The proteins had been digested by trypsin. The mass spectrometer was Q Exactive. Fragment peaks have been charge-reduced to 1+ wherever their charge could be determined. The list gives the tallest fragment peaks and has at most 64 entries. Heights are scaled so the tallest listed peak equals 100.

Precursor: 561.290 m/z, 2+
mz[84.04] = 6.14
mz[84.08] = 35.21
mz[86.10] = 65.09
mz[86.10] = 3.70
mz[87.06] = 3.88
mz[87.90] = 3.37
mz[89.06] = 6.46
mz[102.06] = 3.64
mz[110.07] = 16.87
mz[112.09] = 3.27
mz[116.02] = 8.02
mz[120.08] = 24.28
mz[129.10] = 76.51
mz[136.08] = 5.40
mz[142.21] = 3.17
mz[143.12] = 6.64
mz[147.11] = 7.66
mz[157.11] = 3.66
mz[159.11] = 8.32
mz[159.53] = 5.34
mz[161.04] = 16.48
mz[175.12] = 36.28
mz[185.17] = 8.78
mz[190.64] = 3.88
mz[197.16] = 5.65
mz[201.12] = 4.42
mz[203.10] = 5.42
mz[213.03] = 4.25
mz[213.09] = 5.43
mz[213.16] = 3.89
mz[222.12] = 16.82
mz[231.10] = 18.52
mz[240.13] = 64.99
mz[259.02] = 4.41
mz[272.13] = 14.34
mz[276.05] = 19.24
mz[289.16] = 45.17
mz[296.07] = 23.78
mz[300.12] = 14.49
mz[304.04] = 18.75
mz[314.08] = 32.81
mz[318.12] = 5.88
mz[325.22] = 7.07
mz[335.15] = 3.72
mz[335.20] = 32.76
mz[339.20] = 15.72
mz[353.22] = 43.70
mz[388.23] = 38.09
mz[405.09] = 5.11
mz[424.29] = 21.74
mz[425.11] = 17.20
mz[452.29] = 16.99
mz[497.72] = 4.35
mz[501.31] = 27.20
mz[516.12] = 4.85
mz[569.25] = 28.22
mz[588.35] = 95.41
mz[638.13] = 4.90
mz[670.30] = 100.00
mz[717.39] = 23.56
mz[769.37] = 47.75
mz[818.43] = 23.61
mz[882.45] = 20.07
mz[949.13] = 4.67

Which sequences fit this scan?
[Gln->pyro-Glu]-QKLVTSFC[Carbamidomethyl]R (99%)

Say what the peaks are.
175.12	y1
335.15	y2
569.25	y4
670.30	y5
769.37	y6
882.45	y7
240.13	b2
353.22	b3
452.29	b4
157.11	y1-H2O
318.12	y2-NH3
222.12	b2-H2O
335.20	b3-H2O
84.04	a1
325.22	a3
424.29	a4
185.17	int. LV-CO
201.12	int. VT
213.16	int. LV
84.08	immonium K-NH3
86.10	immonium L/I
112.09	immonium R-NH3
120.08	immonium F

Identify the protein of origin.
WAP, Kazal, immunoglobulin, Kunitz and NTR domain-containing protein 2 (WFIKKN2, Q8TEU8), residues 452 to 460.